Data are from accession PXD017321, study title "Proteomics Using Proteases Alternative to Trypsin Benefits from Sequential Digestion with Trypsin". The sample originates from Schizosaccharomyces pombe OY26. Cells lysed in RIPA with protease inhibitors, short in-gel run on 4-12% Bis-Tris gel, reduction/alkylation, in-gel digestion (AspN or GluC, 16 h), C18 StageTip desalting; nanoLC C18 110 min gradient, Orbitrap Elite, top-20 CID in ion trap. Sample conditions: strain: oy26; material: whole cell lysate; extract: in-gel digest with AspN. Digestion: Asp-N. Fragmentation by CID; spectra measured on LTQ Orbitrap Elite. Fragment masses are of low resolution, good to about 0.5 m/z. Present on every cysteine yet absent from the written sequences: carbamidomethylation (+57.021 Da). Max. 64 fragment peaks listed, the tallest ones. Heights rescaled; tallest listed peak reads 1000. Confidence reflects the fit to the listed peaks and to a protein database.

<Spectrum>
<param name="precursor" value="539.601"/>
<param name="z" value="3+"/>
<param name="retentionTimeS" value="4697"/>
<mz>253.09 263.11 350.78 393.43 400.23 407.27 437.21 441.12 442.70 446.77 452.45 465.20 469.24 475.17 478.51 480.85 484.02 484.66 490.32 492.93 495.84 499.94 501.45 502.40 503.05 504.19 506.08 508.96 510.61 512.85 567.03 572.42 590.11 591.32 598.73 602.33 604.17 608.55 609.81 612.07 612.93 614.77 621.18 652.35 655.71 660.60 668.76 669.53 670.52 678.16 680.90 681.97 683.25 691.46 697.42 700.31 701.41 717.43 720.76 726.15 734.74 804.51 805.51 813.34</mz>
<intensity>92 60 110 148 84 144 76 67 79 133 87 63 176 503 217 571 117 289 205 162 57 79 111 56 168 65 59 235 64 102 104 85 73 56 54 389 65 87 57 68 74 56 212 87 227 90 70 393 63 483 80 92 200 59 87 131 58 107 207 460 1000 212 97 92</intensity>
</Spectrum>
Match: DHFHYLGKELNLM
Certainty: secure
PTMs: none | Molecular formula: C74H109N19O20S | Explained intensity: 37% | Taxon: Schizosaccharomyces pombe | Neutral mass: 1615.781 Da | Stretches of unproven order: H4-Y5, G7-K8
Peaks accounted for:
253.09 → b2
263.11 → y2
350.78 → b5²⁺
400.23 → b3
407.27 → b6²⁺
490.32 → y4
499.94 → b8²⁺
501.45 → y12³⁺
602.33 → y5-NH3
621.18 → b10²⁺
678.16 → b11²⁺
683.25 → y11²⁺ or b5-NH3
700.31 → b5
701.41 → b5 iso1
734.74 → b12²⁺
804.51 → y7
805.51 → y7 iso1
813.34 → b6